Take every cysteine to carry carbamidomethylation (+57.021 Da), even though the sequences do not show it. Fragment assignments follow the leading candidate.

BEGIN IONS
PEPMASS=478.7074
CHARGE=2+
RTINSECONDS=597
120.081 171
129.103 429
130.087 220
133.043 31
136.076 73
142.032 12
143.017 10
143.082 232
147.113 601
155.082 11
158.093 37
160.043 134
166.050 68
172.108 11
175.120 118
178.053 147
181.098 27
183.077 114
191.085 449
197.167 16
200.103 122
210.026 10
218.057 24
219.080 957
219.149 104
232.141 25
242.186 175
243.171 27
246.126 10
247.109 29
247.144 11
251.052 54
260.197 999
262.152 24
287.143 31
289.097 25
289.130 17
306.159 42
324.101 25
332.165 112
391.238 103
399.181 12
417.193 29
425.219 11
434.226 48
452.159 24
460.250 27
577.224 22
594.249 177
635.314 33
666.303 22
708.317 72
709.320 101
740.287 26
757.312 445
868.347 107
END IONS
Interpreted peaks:
133.04,imm C(cam)
136.08,imm Y
158.09,y_1-NH3
172.11,a_2
175.12,y_1
183.08,b_2-NH3
200.10,b_2
289.13,y_2-NH3
306.16,y_2
417.19,y_3-NH3
577.22,y_4-NH3
594.25,y_4
740.29,y_5-NH3
757.31,y_5
868.35,y_6-NH3
Suggested sequence: AQYCQMR
P(correct): 99%
Mods: only the fixed ones
Chemical formula: C38H61N13O12S2
Precursor error: -0.2 ppm
Cleavages seen: 4 of 6
Protein: Plasma kallikrein (KLKB1, P03952)
Protein's organism: Homo sapiens
Cleavage: one end was not made by the enzyme
Residues the ladder does not order: A1-Q2, C4-Q5

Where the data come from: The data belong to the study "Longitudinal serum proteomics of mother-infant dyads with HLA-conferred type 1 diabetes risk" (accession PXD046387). The sample under study is from Homo sapiens. Sample details: material: serum; clinical group: HLA-conferred type 1 diabetes risk. The peptides result from digestion with trypsin. Peptides were fragmented with HCD and the spectra were recorded on Q Exactive HF.